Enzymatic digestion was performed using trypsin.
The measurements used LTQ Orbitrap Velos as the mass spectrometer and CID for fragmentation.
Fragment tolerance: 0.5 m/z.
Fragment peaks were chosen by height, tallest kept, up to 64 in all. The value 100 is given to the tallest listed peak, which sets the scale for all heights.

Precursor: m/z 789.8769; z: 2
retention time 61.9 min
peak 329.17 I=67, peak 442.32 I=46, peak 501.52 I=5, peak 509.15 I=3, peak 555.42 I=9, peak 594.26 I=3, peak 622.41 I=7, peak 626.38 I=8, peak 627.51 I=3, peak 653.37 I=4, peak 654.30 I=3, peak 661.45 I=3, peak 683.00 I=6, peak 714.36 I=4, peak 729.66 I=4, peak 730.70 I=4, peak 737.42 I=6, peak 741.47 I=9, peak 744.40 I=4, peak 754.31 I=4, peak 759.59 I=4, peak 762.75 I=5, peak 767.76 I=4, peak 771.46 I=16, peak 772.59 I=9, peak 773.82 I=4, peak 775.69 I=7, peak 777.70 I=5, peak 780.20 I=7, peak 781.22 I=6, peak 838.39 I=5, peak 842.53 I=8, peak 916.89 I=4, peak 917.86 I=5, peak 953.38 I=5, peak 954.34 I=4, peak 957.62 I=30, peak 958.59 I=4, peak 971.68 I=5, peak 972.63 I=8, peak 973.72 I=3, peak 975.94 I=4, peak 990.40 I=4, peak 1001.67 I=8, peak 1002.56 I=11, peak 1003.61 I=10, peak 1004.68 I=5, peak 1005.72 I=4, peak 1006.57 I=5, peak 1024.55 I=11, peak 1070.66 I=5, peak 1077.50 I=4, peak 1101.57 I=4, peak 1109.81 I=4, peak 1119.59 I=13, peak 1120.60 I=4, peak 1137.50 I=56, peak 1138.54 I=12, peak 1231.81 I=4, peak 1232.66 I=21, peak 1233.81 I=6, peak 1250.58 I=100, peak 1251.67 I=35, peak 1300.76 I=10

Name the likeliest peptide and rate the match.
FMDDIDTDAIIPGR (confidence 99%)

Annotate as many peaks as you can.
329.17 -> y3; 442.32 -> y4; 555.42 -> y5; 626.38 -> y6; 741.47 -> y7; 842.53 -> y8; 957.62 -> y9; 1070.66 -> y10; 1300.76 -> y12; 509.15 -> b4; 622.41 -> b5; 737.42 -> b6; 838.39 -> b7; 953.38 -> b8; 1024.55 -> b9; 1137.50 -> b10; 1250.58 -> b11; 1006.57 -> b9-18; 1119.59 -> b10-18; 1232.66 -> b11-18; 594.26 -> a5; 627.51 -> y6 iso1; 958.59 -> y9 iso1; 1120.60 -> b10-18 iso1; 1138.54 -> b10 iso1; 1233.81 -> b11-18 iso1; 1251.67 -> b11 iso1